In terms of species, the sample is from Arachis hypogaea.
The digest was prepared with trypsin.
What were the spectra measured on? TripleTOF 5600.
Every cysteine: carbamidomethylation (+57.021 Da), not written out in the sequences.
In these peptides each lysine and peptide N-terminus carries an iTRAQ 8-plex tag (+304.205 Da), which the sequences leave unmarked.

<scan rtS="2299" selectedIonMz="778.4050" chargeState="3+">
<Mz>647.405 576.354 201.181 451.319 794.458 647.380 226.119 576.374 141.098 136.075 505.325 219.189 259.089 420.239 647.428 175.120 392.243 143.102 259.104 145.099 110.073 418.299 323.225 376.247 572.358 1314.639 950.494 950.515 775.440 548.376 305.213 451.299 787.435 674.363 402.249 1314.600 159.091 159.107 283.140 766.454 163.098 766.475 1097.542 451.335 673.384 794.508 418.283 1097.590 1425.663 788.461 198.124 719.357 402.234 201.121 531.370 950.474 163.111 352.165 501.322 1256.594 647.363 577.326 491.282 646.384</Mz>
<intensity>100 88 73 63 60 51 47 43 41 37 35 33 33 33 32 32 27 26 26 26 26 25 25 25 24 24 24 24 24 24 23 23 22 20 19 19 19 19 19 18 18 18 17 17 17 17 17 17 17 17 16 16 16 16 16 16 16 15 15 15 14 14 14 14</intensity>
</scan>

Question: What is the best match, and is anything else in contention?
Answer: SLAAFPQGCFYNTAVGGLR (confident, 99%)

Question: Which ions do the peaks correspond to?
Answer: 136.08 [imm Y]; 175.12 [y(1)]; 283.14 [PQG internal]; 305.21 [whole tag]; 392.24 [b(1)]; 402.25 [y(4)]; 501.32 [y(5)]; 505.33 [b(2)]; 548.38 [a(3)]; 572.36 [y(6)]; 576.37 [b(3)]; 647.41 [b(4)]; 787.44 [y(8)]; 794.46 [b(5)]; 950.52 [y(9)]; 1097.59 [y(10)]; 1314.64 [y(12)]; 1425.66 [y(13)-NH3]

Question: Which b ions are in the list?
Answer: b1, b2, b3, b4 and b5.